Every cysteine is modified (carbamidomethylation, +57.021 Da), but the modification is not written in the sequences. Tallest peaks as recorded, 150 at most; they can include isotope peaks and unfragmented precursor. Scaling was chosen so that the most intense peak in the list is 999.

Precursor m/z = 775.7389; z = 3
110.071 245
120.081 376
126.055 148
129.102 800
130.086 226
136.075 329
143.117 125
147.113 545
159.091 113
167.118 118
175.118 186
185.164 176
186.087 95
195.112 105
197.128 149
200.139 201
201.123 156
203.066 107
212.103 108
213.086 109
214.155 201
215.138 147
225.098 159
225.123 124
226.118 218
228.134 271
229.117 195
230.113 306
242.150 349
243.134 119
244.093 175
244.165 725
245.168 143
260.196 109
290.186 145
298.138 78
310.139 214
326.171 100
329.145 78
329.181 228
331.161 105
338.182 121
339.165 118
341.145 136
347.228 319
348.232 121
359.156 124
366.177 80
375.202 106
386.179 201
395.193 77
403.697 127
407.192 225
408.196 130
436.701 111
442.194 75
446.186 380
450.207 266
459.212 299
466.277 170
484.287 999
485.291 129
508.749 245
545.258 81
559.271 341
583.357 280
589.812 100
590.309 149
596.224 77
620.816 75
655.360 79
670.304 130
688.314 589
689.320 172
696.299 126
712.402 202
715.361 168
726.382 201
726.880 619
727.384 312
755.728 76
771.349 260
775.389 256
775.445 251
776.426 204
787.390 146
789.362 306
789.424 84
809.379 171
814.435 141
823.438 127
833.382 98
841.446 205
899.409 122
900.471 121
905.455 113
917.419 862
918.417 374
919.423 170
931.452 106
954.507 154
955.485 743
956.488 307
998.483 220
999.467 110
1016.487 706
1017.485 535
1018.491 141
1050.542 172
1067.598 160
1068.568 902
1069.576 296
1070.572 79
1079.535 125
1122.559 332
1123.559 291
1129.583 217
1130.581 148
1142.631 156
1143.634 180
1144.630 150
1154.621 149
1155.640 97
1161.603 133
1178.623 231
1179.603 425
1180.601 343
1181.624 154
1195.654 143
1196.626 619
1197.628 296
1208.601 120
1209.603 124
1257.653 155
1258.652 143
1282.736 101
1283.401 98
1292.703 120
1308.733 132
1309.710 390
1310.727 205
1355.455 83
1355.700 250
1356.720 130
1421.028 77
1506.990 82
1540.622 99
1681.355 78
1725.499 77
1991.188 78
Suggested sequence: SDKDLETQVIQLNEQ(deam)VHSLK, probability 98%
Mods: deamidation on Q15 | Calculated monoisotopic mass: 2324.1860 Da | Share of listed intensity explained: 60% | From protein: Microtubule-associated protein RP/EB family member 2 (MAPRE2, Q15555) | Taxon: Homo sapiens | Neutral mass: 2324.195 Da | Residues whose order the peaks leave open: S1-D2
Labelled peaks: 110.071 (H immonium), 129.102 (y(1)-H2O), 130.086 (y(1)-NH3), 147.113 (y(1)), 200.139 (internal QV-CO), 201.123 (internal SL), 203.066 (b(2)), 212.103 (internal TQ-H2O), 214.155 (internal IQ-CO), 215.138 (internal LE-CO), 225.098 (internal HS), 225.123 (internal LE-H2O), 228.134 (internal QV), 229.117 (internal DL), 230.113 (internal TQ), 242.150 (internal IQ), 243.134 (internal LE), 244.093 (internal NE), 260.196 (y(2)), 329.181 (internal TQV), 331.161 (b(3)), 338.182 (internal HSL), 347.228 (y(3)), 348.232 (y(3) iso1), 359.156 (internal DKD), 366.177 (internal Q(deam)VH), 386.179 (b(7)-H2O²⁺), 446.186 (b(4)), 450.207 (b(8)-H2O²⁺), 459.212 (b(8)²⁺), 466.277 (y(4)-H2O), 484.287 (y(4)), 485.291 (y(4) iso1), 508.749 (b(9)²⁺), 559.271 (b(5)), 583.357 (y(5)), 589.812 (y(10)-H2O²⁺), 590.309 (y(10)-NH3²⁺), 655.360 (y(11)²⁺), 670.304 (b(6)-H2O), 688.314 (b(6)), 689.320 (b(6) iso1), 712.402 (y(6)), 771.349 (b(7)-H2O), 789.362 (b(7)), 841.446 (y(7)), 899.409 (b(8)-H2O), 917.419 (b(8)), 918.417 (b(8) iso1), 919.423 (b(8) iso2), 955.485 (y(8)), 956.488 (y(8) iso1), 998.483 (b(9)-H2O), 999.467 (b(9)-NH3), 1016.487 (b(9)), 1017.485 (b(9) iso1), 1018.491 (b(9) iso2), 1068.568 (y(9)), 1069.576 (y(9) iso1), 1070.572 (y(9) iso2), 1129.583 (b(10)), 1130.581 (b(10) iso1), 1178.623 (y(10)-H2O), 1179.603 (y(10)-NH3), 1180.601 (y(10)-NH3 iso1), 1196.626 (y(10)), 1197.628 (y(10) iso1), 1309.710 (y(11))

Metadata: Sample: Homo sapiens. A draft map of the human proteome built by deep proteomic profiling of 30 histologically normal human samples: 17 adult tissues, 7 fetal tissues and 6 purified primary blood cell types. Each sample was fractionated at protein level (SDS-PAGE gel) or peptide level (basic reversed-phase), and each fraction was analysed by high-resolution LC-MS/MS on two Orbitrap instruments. The sample: clinical group: histologically normal; time: adult; material: platelets; extract: SDS-PAGE gel protein fractionation; method: gel fractionation, LTQ Orbitrap Elite; fraction: 15. For digestion, trypsin was used. Fragmented using HCD.